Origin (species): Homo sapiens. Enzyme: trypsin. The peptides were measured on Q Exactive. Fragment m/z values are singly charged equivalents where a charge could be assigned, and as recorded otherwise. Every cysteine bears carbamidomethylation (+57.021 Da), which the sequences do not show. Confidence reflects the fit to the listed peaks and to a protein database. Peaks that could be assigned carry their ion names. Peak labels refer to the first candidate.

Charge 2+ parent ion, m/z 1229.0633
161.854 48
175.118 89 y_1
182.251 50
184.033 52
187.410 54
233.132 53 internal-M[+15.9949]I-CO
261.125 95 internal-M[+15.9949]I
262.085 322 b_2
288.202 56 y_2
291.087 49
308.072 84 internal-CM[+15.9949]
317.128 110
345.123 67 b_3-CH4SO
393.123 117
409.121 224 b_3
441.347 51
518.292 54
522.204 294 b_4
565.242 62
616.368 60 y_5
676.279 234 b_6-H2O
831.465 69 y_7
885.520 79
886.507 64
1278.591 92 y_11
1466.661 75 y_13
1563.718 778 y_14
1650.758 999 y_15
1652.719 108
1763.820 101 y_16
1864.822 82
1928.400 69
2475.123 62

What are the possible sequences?
TCM[+15.9949]IATISPGMASCENTLNTLR
Match probability: 99%

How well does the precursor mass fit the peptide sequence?
We calculate m/z 1229.0657, so the error is -1.9 ppm.

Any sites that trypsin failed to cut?
None present.

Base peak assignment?
The ion at m/z 1650.758 is y_15, corresponding to the last 15 residues (SPGMASCENTLNTLR), charge 1+.